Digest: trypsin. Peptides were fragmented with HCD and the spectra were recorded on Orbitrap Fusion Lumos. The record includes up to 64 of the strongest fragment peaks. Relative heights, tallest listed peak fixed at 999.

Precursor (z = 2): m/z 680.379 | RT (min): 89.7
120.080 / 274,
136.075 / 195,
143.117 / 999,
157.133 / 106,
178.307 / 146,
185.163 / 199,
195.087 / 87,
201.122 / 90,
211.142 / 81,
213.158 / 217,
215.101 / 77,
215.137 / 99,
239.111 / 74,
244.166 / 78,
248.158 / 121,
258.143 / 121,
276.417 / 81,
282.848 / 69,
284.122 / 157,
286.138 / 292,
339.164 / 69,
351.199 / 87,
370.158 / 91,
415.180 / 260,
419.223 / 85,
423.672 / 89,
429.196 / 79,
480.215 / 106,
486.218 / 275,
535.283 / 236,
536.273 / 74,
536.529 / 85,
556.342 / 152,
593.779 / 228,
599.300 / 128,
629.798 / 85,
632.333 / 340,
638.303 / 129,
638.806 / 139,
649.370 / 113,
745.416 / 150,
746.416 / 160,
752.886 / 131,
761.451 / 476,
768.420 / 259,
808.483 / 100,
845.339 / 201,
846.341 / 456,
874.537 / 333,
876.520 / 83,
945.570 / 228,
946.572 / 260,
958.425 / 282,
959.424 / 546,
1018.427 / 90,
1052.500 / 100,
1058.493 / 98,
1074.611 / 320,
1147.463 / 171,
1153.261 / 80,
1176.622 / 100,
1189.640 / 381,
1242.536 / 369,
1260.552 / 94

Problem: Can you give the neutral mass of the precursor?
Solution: M = (m/z − 1.00728) × 2 = 1358.743 Da.

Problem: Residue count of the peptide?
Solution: Peptide length = 11 residues.

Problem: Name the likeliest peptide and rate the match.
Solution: (+57.02)-IDEAILITWTK [fairly high, 85%]

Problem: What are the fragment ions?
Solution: 143.117 [a1+] | 761.451 [y6+] | 1189.640 [y10+] | 874.537 [y7+] | 1074.611 [y9+] | 286.138 [b2+] | 486.218 [b4+] | 415.180 [b3+] | 946.572 [y8+ isotope] | 535.283 [y4+] | 945.570 [y8+] | 599.300 [b5+] | 258.143 [a2+] | 248.158 [y2+] | 429.196 [DEAI internal]